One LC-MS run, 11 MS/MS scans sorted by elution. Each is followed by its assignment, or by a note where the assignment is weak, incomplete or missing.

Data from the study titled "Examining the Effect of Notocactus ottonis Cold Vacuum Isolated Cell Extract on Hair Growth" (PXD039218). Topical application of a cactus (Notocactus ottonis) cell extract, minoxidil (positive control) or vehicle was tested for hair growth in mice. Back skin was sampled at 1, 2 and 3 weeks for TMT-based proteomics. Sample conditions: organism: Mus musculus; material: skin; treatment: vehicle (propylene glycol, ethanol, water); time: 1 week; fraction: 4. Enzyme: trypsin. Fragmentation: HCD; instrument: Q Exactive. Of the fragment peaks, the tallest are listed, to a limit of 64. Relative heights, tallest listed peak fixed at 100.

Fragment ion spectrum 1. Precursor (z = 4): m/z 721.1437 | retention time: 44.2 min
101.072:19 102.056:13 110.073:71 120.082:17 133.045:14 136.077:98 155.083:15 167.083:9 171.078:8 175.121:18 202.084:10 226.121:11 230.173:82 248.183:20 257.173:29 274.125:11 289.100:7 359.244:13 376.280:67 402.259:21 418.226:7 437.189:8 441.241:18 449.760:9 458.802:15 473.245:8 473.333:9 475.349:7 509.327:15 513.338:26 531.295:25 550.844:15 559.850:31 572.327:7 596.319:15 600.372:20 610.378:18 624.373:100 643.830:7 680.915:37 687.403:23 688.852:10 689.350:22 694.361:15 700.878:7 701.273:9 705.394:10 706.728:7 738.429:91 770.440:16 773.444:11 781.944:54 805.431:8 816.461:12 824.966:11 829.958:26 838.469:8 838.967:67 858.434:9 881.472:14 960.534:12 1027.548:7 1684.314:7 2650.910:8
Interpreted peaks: 376.280 [y_1 +K(tmt)] | 513.338 [y_2 +H] | 257.173 [y_2^2] | 600.372 [y_3 +S] | 687.403 [y_4 +S] | 402.259 [b_3^2 +(tmt)-SK(tmt)E] | 458.802 [b_4^2 +L] | 509.327 [b_5^2 +T] | 559.850 [b_6^2 +T] | 624.373 [b_7^2 +E] | 680.915 [b_8^2 +I] | 738.429 [b_9^2 +D] | 781.944 [b_10^2 +S] | 838.967 [b_11^2 +N] | 770.440 [y_5-CH4SO] | 473.245 [y_6-NH3^2] | 1027.548 [y_7-CH4SO] | 550.844 [b_6-H2O^2] | 829.958 [b_11-H2O^2] | 202.084 [int SN] | 101.072 [immonium Q] | 102.056 [immonium E] | 110.073 [immonium H] | 230.173 [cleaved tag]
Sequence: (tmt)-SK(tmt)ELTTEIDSNIEQM(ox)SSHK(tmt) as its M+1 isotope [98%]
Calculated monoisotopic mass: 2879.5155 Da
Share of listed intensity explained: 61%
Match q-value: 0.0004
Source protein: Keratin, type I cytoskeletal 10 (Krt10, P02535)

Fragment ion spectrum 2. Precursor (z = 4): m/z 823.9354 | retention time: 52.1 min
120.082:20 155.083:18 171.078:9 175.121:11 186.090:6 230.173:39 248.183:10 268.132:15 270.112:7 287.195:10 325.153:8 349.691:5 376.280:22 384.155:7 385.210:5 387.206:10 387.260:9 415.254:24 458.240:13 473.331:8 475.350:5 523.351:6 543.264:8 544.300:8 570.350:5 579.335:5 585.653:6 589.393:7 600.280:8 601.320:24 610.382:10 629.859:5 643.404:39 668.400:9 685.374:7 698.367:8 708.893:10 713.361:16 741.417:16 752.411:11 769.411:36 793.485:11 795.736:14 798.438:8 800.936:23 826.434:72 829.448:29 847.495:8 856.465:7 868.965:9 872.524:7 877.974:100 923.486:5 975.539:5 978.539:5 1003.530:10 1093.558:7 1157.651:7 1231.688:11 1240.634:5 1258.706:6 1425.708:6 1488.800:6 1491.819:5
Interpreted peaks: 175.121 [y_1 +R] | 458.240 [y_4 +PGE] | 872.524 [y_6 +GK(tmt)] | 1157.651 [y_9 +GEV] | 579.335 [y_9^2] | 1258.706 [y_10 +T] | 629.859 [y_10^2] | 708.893 [y_12^2 +GT] | 752.411 [y_13^2 +S] | 800.936 [y_14^2 +P] | 829.448 [y_15^2 +G] | 877.974 [y_16^2 +P] | 585.653 [y_16^3] | 287.195 [b_1 +(tmt)-G] | 544.300 [b_3 +EQ] | 601.320 [b_4 +G] | 769.411 [b_6 +PA] | 826.434 [b_7 +G] | 923.486 [b_8 +P] | 1093.558 [b_10 +P(ox)G] | 1240.634 [b_11 +F] | 1425.708 [b_13 +QG] | 868.965 [y_16-H2O^2] | 741.417 [a_6] | 798.438 [a_7] | 155.083 [int GP] | 171.078 [int P(ox)G] | 186.090 [int QG] | 268.132 [int GPP(ox)] | 325.153 [int GPP(ox)G] | 543.264 [int PP(ox)GFQ] | 600.280 [int PP(ox)GFQG] | 643.404 [int EVGK(tmt)] | 120.082 [immonium F] | 230.173 [cleaved tag]
Sequence: (tmt)-GEQGPAGPP(ox)GFQGLPGPSGTTGEVGK(tmt)PGER [70%]; alternatively other [30%]

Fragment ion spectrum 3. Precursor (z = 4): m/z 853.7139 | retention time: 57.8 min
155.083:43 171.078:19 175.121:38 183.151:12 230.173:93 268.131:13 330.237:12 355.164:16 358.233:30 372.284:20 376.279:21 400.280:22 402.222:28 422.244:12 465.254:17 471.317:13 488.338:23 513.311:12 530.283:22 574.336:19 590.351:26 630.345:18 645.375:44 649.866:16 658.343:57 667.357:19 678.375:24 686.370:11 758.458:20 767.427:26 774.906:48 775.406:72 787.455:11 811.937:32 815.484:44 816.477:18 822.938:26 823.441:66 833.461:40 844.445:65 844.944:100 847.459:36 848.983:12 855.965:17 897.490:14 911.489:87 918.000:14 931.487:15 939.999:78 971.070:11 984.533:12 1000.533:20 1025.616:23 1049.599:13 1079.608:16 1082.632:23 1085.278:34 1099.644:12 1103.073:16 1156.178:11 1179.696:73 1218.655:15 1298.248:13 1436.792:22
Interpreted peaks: 175.121 [y_1 +R] | 574.336 [y_6] | 645.375 [y_7 +A] | 758.458 [y_8 +I] | 815.484 [y_9 +G] | 1025.616 [y_11 +PL] | 513.311 [y_11^2] | 1082.632 [y_12 +G] | 1179.696 [y_13 +P] | 590.351 [y_13^2] | 1436.792 [y_16 +P(ox)GS] | 767.427 [y_17^2 +P] | 402.222 [b_2 +(tmt)-GD] | 530.283 [b_4 +AG] | 658.343 [b_5 +Q] | 649.866 [b_9^2] | 678.375 [b_10^2 +G] | 811.937 [b_13^2 +PP(ox)G] | 847.459 [b_14^2 +A] | 911.489 [b_15^2 +Q] | 939.999 [b_16^2 +G] | 774.906 [b_12-NH3^2] | 931.487 [b_16-NH3^2] | 630.345 [a_5] | 155.083 [int PG] | 171.078 [int P(ox)G] | 268.131 [int GPP(ox)] | 355.164 [int PP(ox)GS] | 422.244 [int PGPLG] | 230.173 [cleaved tag] | 775.406 [b_12-NH3^2+i]
Sequence: (tmt)-GDAGQPGEK(tmt)GPP(ox)GAQGPP(ox)GSPGPLGIAGLTGAR [65%]; alternatively other [35%]

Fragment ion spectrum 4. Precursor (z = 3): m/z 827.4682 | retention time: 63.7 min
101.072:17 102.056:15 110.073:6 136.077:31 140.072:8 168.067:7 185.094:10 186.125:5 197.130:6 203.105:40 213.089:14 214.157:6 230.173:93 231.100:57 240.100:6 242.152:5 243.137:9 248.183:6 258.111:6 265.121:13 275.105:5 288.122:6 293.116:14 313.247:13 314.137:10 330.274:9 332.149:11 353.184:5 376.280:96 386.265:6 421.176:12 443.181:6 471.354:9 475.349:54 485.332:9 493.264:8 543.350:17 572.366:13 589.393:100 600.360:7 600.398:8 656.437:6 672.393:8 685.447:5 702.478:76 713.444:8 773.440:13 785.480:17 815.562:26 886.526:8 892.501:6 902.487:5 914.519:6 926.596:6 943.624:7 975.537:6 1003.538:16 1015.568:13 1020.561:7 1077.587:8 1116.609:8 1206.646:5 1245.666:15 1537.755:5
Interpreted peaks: 376.280 [y_1 +K(tmt)] | 475.349 [y_2 +V] | 589.393 [y_3 +N] | 702.478 [y_4 +L] | 815.562 [y_5 +L] | 943.624 [y_6 +Q] | 231.100 [b_2 +TE] | 332.149 [b_3 +T] | 1003.538 [b_7] | 1245.666 [b_9 +LE] | 572.366 [y_3-NH3] | 685.447 [y_4-NH3] | 926.596 [y_6-NH3] | 213.089 [b_2-H2O] | 314.137 [b_3-H2O] | 443.181 [b_4-H2O] | 493.264 [b_7-H2O^2] | 203.105 [a_2] | 975.537 [a_7] | 214.157 [int QL-CO] | 240.100 [int EQ-H2O] | 242.152 [int QL] | 243.137 [int LE] | 258.111 [int EQ] | 265.121 [int EY-CO] | 275.105 [int EY-H2O] | 288.122 [int TEG] | 293.116 [int EY] | 421.176 [int YEQ] | 471.354 [int K(tmt)L] | 543.350 [int GQK(tmt)] | 600.398 [int K(tmt)LE] | 656.437 [int GQK(tmt)L] | 672.393 [int EGQK(tmt)] | 101.072 [immonium Q] | 102.056 [immonium E] | 136.077 [immonium Y] | 230.173 [cleaved tag]
Sequence: TETEGQK(tmt)LEYEQLLNVK(tmt) [99%]
Calculated monoisotopic mass: 2479.3576 Da
Precursor mass error: +10.2 ppm
Share of listed intensity explained: 81%
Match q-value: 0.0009

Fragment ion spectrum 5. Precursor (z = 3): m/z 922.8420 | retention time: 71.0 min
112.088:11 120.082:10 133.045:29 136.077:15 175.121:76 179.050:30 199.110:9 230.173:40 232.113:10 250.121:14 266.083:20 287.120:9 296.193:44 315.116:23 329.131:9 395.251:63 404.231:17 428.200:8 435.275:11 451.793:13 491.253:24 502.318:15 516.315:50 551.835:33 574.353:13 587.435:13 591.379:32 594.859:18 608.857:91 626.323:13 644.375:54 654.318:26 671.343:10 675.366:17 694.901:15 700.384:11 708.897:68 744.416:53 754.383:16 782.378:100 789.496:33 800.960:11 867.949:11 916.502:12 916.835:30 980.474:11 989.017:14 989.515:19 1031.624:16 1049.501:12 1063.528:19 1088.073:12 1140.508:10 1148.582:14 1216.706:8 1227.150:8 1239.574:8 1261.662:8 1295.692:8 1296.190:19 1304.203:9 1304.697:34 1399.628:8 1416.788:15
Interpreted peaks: 175.121 [y_1 +R] | 591.379 [y_4 +FLR] | 296.193 [y_4^2] | 404.231 [y_6^2 +TD] | 675.366 [y_11^2] | 867.949 [y_15^2] | 989.017 [y_17^2 +LE] | 587.435 [b_1 +(tmt)-K(tmt)] | 789.496 [b_3 +SD] | 395.251 [b_3^2] | 451.793 [b_4^2 +L] | 1031.624 [b_5 +E] | 516.315 [b_5^2] | 551.835 [b_6^2 +A] | 1216.706 [b_7 +N] | 608.857 [b_7^2] | 644.375 [b_8^2 +A] | 1416.788 [b_9 +E] | 708.897 [b_9^2] | 744.416 [b_10^2 +A] | 800.960 [b_11^2 +L] | 1088.073 [b_16^2] | 574.353 [y_4-NH3] | 1148.582 [y_9-NH3] | 1261.662 [y_10-NH3] | 700.384 [b_9-NH3^2] | 916.502 [precursor-H2O^3] | 916.835 [precursor-NH3^3] | 112.088 [immonium R-NH3] | 120.082 [immonium F] | 230.173 [cleaved tag] | 989.515 [y_17^2+i]
Sequence: (tmt)-K(tmt)SDLEANAEALTQETDFLRR as its M+1 isotope [99%]
Calculated monoisotopic mass: 2764.4761 Da
Share of listed intensity explained: 61%
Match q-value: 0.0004

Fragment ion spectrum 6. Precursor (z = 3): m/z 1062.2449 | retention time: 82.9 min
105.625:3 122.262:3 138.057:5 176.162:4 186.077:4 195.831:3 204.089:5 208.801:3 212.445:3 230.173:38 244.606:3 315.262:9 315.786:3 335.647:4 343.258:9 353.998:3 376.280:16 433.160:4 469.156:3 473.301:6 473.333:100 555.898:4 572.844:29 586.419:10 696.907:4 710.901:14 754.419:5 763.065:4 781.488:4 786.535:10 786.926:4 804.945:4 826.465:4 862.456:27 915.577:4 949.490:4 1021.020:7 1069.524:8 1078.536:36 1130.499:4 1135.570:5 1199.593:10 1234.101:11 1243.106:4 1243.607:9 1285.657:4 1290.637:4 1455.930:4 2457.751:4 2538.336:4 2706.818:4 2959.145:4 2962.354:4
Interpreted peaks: 376.280 [y_1 +K(tmt)] | 473.333 [y_2 +P] | 586.419 [y_3 +I] | 786.535 [y_5 +SL] | 915.577 [y_6 +E] | 343.258 [b_1 +(tmt)-I] | 572.844 [b_7^2] | 710.901 [b_9^2 +FE] | 754.419 [b_10^2 +S] | 804.945 [b_11^2 +T] | 862.456 [b_12^2 +D] | 1021.020 [b_15^2 +TSE] | 1078.536 [b_16^2 +D] | 1199.593 [b_18^2 +IE] | 1243.106 [b_19^2 +S] | 1069.524 [b_16-H2O^2] | 1234.101 [b_19-H2O^2] | 315.262 [a_1] | 433.160 [int ESTD] | 230.173 [cleaved tag] | 1243.607 [b_19^2+i]
Sequence: (tmt)-IGGSK(tmt)QDFESTDTSEDIESLIPK(tmt) as its M+1 isotope [99%]
Calculated monoisotopic mass: 3182.6803 Da
Share of listed intensity explained: 75%
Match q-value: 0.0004
Source protein: Protein POF1B (Pof1b, Q8K4L4)

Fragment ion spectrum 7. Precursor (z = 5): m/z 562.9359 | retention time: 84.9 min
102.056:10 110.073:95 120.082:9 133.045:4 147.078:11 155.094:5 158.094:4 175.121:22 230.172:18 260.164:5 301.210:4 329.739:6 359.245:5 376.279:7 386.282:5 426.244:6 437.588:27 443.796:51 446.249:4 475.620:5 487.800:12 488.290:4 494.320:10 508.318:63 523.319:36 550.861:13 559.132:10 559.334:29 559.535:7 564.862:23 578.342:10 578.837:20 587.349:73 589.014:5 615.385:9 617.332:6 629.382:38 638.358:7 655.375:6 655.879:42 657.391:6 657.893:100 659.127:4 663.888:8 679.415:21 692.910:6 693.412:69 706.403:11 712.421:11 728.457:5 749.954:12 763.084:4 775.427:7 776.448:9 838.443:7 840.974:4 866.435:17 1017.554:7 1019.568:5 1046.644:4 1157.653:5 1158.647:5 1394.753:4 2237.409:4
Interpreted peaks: 175.121 [y_1 +R] | 359.245 [y_3 +LA] | 488.290 [y_4 +E] | 617.332 [y_5 +E] | 487.800 [y_6^2 +K(tmt)] | 523.319 [y_7^2 +A] | 587.349 [y_8^2 +Q] | 655.879 [y_9^2 +H] | 437.588 [y_9^3] | 712.421 [y_10^2 +L] | 776.448 [y_12^2 +GA] | 840.974 [y_13^2 +E] | 301.210 [b_1 +(tmt)-A] | 329.739 [b_2^2 +K(tmt)] | 386.282 [b_3^2 +L] | 443.796 [b_4^2 +D] | 508.318 [b_5^2 +E] | 564.862 [b_6^2 +L] | 629.382 [b_7^2 +E] | 657.893 [b_8^2 +G] | 693.412 [b_9^2 +A] | 749.954 [b_10^2 +L] | 158.094 [y_1-NH3] | 578.342 [y_8-H2O^2] | 578.837 [y_8-NH3^2] | 559.132 [precursor-NH3^5] | 102.056 [immonium E] | 110.073 [immonium H] | 230.172 [cleaved tag] | 559.334 [precursor-NH3^5+i] | 559.535 [precursor-NH3^5+2i]
Sequence: (tmt)-AK(tmt)LDELEGALHQAK(tmt)EELAR as its M+2 isotope [99%]
Calculated monoisotopic mass: 2807.6114 Da
Share of listed intensity explained: 78%
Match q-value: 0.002
Source protein: Keratin, type II cytoskeletal 71 (Krt71, Q9R0H5)

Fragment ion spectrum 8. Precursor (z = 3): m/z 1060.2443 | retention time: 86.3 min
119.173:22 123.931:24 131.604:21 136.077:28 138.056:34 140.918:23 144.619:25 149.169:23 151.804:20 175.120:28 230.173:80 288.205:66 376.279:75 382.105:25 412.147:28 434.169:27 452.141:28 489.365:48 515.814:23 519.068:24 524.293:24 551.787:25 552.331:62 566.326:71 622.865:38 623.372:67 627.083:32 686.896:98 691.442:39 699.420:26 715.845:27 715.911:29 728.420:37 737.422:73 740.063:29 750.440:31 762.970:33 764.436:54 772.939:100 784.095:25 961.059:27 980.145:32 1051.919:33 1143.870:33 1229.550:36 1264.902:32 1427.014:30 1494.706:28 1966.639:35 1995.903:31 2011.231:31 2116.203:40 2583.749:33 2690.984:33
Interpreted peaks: 376.279 [y_1 +K(tmt)] | 489.365 [y_2 +L] | 691.442 [y_4 +MA] | 566.326 [b_5^2] | 622.865 [b_6^2 +L] | 686.896 [b_7^2 +Q] | 737.422 [b_8^2 +T] | 772.939 [b_9^2 +A] | 728.420 [b_8-H2O^2] | 230.173 [cleaved tag] | 623.372 [b_6^2+i]
Sequence: (tmt)-K(tmt)QC(cam)QQLQTAIAEAEQN(deam)GEMALK(tmt) as its M+1 isotope [80%]; alternatively (tmt)-K(tmt)QC(cam)QQLQTAIAEAEQ(deam)NGEMALK(tmt) as its M+1 isotope [10%]; alternatively other [10%]
Source protein: Keratin, type II cytoskeletal 79 (Krt79, Q8VED5)

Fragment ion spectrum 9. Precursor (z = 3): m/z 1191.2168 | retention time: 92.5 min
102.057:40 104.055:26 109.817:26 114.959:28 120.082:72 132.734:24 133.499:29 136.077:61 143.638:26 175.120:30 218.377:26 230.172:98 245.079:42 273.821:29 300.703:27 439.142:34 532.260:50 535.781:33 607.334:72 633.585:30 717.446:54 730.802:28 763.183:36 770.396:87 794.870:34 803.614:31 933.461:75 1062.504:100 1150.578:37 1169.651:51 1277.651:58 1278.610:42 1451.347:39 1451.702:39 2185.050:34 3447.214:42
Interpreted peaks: 717.446 [y_4] | 1277.651 [y_9] | 1451.702 [y_11 +SS] | 607.334 [b_3 +(tmt)-VYD] | 770.396 [b_4 +Y] | 933.461 [b_5 +Y] | 1062.504 [b_6 +E] | 245.079 [int DE] | 102.057 [immonium E] | 104.055 [immonium M] | 120.082 [immonium F] | 136.077 [immonium Y] | 230.172 [cleaved tag]
Sequence: (tmt)-VYDYYETDEMAFAEYSSPC(cam)STDK(tmt)QNV as its M+1 isotope [90%]
Calculated monoisotopic mass: 3569.5896 Da
Share of listed intensity explained: 52%
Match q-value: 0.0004
Source protein: Murinoglobulin-1 (Mug1, P28665)

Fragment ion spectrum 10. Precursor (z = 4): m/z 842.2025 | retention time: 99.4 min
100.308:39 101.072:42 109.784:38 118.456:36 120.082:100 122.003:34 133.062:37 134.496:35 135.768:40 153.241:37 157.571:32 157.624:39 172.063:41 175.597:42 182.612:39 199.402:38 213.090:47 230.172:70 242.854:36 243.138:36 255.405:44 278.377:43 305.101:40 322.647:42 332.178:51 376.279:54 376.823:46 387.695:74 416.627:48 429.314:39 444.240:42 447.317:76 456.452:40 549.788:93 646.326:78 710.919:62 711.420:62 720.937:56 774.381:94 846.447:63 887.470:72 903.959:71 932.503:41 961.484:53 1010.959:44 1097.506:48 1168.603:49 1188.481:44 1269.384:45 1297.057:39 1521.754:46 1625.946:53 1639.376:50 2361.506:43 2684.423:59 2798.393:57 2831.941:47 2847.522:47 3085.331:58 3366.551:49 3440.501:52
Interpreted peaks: 376.279 [y_1 +K(tmt)] | 447.317 [y_2 +A] | 710.919 [y_9^2] | 932.503 [y_13^2] | 646.326 [b_3 +(tmt)-QC(cam)Q] | 774.381 [b_4 +Q] | 887.470 [b_5 +L] | 101.072 [immonium Q] | 230.172 [cleaved tag] | 711.420 [y_9^2+i]
Sequence: (tmt)-QC(cam)QQLQTAIAEAEQN(deam)GEMALK(tmt)DAK(tmt) as its M+2 isotope [85%]; alternatively other [15%]
Calculated monoisotopic mass: 3362.7419 Da
Share of listed intensity explained: 21%
Source protein: Keratin, type II cytoskeletal 79 (Krt79, Q8VED5)

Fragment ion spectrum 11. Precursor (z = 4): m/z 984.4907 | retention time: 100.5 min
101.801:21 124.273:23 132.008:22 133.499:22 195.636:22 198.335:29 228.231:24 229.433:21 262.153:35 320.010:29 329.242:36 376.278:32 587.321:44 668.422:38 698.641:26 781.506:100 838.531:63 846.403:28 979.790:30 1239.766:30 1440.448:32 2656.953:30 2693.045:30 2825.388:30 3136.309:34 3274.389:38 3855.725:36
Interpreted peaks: 262.153 [y_2 +SR] | 587.321 [y_5 +PVE] | 329.242 [b_1 +(tmt)-V] | 668.422 [b_4 +PEL] | 781.506 [b_5 +L] | 838.531 [b_6 +G]
Sequence: (tmt)-VPELLGPEDQLVLGPDQPEDEVGESSEEEPVESR as its M+2 isotope [60%]; alternatively other [40%]